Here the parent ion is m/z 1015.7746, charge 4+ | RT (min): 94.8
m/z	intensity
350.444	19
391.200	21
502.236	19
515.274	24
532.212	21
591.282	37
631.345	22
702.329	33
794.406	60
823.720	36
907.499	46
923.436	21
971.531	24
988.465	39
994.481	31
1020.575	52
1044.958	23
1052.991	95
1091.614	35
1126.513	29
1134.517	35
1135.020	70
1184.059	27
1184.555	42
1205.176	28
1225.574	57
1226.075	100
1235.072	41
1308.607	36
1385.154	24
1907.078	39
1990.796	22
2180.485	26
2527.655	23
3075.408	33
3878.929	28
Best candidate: LMEDLDRNKDQEVNFQEYVTFLGALALIYNE(+57.02)ALK
Confidence in the match: 0.35
Runners-up: something unlisted, probability 0.65
Assigned peaks:
- 391.200: internal IYN
- 631.345: y5
- 702.329: b17+++
- 794.406: y6
- 907.499: y7
- 988.465: b16++
- 1020.575: y8
- 1052.991: b17++
- 1091.614: y9
- 1134.517: b18++
- 1135.020: b18++ isotope
- 1184.059: b19++
- 1184.555: b19++ isotope
- 1225.574: b20-H2O++
- 1226.075: b20-NH3++

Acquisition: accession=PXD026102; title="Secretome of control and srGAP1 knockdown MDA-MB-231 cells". Organism(s): Homo sapiens. The study asks how knockdown of the Rho GTPase-activating protein srGAP1 changes the proteins secreted by MDA-MB-231 breast cancer cells, in relation to metastasis. Conditioned media from control and srGAP1 shRNA knockdown cells were compared by label-free proteomics, with three biological replicates each measured in technical duplicate. Digestion of the proteins employed trypsin. These spectra were measured on Q Exactive HF.